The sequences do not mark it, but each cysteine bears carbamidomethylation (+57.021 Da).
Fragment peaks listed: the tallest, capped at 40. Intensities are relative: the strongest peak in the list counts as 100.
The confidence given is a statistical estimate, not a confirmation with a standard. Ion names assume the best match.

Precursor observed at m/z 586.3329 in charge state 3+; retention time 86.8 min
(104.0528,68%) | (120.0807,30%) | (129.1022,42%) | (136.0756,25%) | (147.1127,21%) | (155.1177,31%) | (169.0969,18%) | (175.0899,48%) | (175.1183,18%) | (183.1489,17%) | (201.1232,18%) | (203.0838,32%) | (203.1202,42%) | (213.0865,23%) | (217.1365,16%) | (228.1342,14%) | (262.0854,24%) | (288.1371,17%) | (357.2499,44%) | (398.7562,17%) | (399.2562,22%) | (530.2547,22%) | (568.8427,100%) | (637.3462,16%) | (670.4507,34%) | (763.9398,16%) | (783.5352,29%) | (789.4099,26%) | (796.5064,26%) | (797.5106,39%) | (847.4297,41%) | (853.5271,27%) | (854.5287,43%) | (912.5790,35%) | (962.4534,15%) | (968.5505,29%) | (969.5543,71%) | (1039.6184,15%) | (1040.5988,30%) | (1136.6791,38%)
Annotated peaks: [(104.0528, "imm. M"), (136.0756, "imm. Y"), (175.1183, "y(1)"), (203.1202, "a(2)"), (228.1342, "internal GLG"), (288.1371, "b(3)"), (568.8427, "y(11)(2+)"), (763.9398, "y(15)(2+)"), (1039.6184, "y(10)"), (1136.6791, "y(11)")]
Peptide call: VMGLGYPGGPIIDKLAR [90%]
Modified residues: none | Formula: C80H133N21O21S | Mass error: +3.6 ppm
Looks chimeric with: NM(ox)EIISIPLK, 2+, precursor 587.33. Ions: y(1) 147.1127, b(2) 262.0854, y(3) 357.2499, y(6) 670.4507, y(7) 783.5352, y(8) 912.5790

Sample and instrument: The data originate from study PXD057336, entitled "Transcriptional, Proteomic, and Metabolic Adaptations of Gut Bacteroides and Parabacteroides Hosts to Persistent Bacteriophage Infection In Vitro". The enzyme used for digestion was trypsin. Instrument: Orbitrap Exploris 480; fragmentation: HCD.